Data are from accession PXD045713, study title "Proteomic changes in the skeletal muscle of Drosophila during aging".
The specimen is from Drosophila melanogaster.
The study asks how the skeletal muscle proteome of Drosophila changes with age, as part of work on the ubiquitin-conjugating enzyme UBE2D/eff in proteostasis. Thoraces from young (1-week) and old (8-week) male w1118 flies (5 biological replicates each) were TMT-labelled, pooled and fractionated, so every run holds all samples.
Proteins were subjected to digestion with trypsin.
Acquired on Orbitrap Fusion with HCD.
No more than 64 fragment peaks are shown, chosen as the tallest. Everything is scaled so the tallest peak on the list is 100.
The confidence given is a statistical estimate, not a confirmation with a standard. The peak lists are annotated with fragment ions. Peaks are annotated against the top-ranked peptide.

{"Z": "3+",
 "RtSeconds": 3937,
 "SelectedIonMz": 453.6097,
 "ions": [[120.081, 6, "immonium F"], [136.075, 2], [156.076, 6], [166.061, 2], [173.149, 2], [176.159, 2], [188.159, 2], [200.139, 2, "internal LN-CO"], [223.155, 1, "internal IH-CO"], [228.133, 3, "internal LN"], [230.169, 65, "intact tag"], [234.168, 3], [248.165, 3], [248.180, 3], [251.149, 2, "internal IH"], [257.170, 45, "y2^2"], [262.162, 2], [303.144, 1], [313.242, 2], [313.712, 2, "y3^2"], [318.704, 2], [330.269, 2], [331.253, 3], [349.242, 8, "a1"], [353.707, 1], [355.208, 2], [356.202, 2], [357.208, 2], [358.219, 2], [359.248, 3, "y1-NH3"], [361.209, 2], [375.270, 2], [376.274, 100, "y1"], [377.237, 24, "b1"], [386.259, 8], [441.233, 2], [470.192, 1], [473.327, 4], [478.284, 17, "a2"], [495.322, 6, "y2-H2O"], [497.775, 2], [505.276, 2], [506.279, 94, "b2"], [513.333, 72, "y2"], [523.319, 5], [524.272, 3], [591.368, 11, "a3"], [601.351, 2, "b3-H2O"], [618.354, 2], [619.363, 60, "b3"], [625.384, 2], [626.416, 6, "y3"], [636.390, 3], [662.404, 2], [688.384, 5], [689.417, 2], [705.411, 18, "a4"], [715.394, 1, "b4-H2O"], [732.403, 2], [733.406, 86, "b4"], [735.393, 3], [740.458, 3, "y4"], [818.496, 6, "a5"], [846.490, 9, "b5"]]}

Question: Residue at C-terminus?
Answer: Lysine, i.e. K.

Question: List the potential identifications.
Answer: {"[+229.1629]-FELNIHK[+229.1629]": 0.99}

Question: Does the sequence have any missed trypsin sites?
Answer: No.

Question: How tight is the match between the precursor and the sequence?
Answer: Theoretical m/z 453.6114; mass error -3.7 ppm.

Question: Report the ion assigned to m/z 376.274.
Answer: That's y1 at m/z 376.274, in other words the last residue (K), charge 1+.

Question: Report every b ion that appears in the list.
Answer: b1, b2, b3, b4 and b5.